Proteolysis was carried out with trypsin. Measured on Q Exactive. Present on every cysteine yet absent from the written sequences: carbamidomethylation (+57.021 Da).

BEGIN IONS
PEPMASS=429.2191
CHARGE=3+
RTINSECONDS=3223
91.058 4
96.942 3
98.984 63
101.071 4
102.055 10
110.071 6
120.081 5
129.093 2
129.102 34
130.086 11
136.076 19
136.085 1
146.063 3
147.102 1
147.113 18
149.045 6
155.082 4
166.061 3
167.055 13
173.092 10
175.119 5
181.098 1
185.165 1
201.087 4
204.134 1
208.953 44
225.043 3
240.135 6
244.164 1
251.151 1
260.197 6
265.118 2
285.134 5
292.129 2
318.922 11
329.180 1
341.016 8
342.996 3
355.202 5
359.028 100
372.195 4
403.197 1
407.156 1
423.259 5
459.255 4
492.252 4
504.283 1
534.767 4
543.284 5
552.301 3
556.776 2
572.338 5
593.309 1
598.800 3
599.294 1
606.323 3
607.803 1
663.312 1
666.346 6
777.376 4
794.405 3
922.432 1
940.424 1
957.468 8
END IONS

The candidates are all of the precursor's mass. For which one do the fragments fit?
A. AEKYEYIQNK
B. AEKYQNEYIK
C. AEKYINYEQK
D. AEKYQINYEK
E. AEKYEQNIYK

B (AEKYQNEYIK). Totals of matched b and y ions: 8 for A, 11 for B, 8 for C, 9 for D and 9 for E.

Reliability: high
Fragment matches:
101.07,Q immonium
102.06,E immonium
129.10,y_1-H2O
130.09,y_1-NH3
136.08,Y immonium
147.11,y_1
173.09,a_2
201.09,b_2
260.20,y_2
329.18,b_3
407.16,NEY internal
423.26,y_3
534.77,y_8-NH3^2
543.28,y_8^2
552.30,y_4
598.80,y_9-H2O^2
599.29,y_9-NH3^2
607.80,y_9^2
666.35,y_5
777.38,y_6-NH3
794.41,y_6
957.47,y_7